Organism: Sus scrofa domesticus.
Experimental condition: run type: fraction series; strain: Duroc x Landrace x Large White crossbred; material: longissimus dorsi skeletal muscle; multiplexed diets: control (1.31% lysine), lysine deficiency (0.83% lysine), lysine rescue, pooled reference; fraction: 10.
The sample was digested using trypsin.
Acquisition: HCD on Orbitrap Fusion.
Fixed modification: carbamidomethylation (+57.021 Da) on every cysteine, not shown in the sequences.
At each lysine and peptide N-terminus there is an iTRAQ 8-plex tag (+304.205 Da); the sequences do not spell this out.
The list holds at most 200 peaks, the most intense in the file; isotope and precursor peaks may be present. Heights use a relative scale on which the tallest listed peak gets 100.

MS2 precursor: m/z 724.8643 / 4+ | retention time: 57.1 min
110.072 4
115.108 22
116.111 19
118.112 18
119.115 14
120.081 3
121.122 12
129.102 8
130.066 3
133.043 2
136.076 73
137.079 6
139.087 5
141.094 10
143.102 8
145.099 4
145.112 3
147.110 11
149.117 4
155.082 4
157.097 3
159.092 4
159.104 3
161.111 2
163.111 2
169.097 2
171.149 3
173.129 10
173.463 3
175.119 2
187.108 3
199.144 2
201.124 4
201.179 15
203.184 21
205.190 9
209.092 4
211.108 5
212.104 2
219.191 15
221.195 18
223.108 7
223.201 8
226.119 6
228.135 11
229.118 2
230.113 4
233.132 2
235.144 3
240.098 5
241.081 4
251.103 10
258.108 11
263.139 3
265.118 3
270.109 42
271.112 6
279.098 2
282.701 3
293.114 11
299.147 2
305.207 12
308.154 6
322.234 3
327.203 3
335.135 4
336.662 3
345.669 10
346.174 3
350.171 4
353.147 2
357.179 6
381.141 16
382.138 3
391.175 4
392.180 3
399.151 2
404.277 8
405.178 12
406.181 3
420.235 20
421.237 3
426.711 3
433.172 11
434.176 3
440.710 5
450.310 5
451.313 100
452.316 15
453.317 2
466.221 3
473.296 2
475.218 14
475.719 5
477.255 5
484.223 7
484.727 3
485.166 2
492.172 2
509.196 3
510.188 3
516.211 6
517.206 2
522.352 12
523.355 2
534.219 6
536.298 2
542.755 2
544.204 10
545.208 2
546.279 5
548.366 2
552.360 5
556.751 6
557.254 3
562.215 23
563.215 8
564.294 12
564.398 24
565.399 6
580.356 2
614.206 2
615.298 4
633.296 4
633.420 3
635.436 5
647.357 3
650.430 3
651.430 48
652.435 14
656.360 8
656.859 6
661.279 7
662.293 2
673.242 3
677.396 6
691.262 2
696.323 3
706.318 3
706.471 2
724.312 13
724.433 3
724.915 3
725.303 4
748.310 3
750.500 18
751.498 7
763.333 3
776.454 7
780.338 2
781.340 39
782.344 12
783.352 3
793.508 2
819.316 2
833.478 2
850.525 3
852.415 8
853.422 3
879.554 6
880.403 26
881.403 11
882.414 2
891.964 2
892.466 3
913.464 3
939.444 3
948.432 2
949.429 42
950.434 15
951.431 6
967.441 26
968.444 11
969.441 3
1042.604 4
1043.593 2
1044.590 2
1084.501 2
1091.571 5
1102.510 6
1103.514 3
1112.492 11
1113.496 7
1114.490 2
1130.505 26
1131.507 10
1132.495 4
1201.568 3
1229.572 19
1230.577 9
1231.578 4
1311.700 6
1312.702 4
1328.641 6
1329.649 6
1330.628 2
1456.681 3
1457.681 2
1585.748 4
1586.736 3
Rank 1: DGSCGVSYVVQEPGDYEVSIK
Confidence: 99%
Also possible: -
Formula: C112[13C]14H198N30[15N]2O43S; Mass error: -4.9 ppm; Share of listed intensity explained: 68%; Cleavages seen: 17 of 20; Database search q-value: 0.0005; Precursor neutral mass: 2895.428 Da
Marked peaks:
451.313,y1
136.076,imm. Y
651.430,y3
949.429,b7-H2O
270.109,int(PGD)
781.340,b5
1130.505,b8
967.441,b7
880.403,b6
564.398,y2
562.215,int(PGDYE)
115.108,reporter
420.235,b1
116.111,reporter
1229.572,b9
118.112,reporter
750.500,y4
452.316,y1 isotope
950.434,b7-H2O isotope
119.115,reporter
652.435,y3 isotope
121.122,reporter
782.344,b5 isotope
564.294,b3
433.172,int(PGDY)
1112.492,b8-H2O
258.108,int(QE)
228.135,int(VQ)
293.114,int(YE)
968.444,b7 isotope
881.403,b6 isotope
251.103,int(SY)
1131.507,b8 isotope
173.129,int(SI-CO)
1230.577,b9 isotope
656.360,y9++
852.415,a6
129.102,int(GV-CO)
563.215,int(PGDYE) isotope
661.279,int(PGDYEV)
223.108,int(SY-CO)
1113.496,b8-H2O isotope
751.498,y4 isotope
1102.510,a8
1328.641,b10
1311.700,y9
951.431,b7-H2O 2nd isotope
137.079,imm. Y isotope
879.554,y5
565.399,y2 isotope
271.112,int(PGD) isotope
1329.649,b10 isotope
656.859,y9++ isotope
477.255,b2
240.098,int(QE-H2O)
211.108,int(EV-H2O)
546.279,b3-H2O
350.171,int(VSY)
1312.702,y9 isotope
230.113,int(QE-CO)
155.082,int(PG)
201.124,int(SI)
1231.578,b9 2nd isotope
1042.604,y6
1585.748,b12
783.352,b5 2nd isotope
235.144,int(YV-CO)
706.318,b4-H2O
282.701,y2++
853.422,a6 isotope
969.441,b7 2nd isotope
421.237,b1 isotope
265.118,int(YE-CO)
647.357,y9-H2O++
171.149,int(VV-CO)
187.108,int(VS)
263.139,int(YV)
1456.681,b11
763.333,b5-H2O
327.203,int(VVQ)
1103.514,a8 isotope
157.097,int(GV)
434.176,int(PGDY) isotope
939.444,a7
633.420,y3-H2O
392.180,int(YEV)
133.043,imm. C(cam)
199.144,int(VV)
536.298,a3
1114.490,b8-H2O 2nd isotope
169.097,int(VS-H2O)
229.118,int(EV)
279.098,int(DY)
399.151,int(EPGD)
1457.681,b11 isotope
453.317,y1 2nd isotope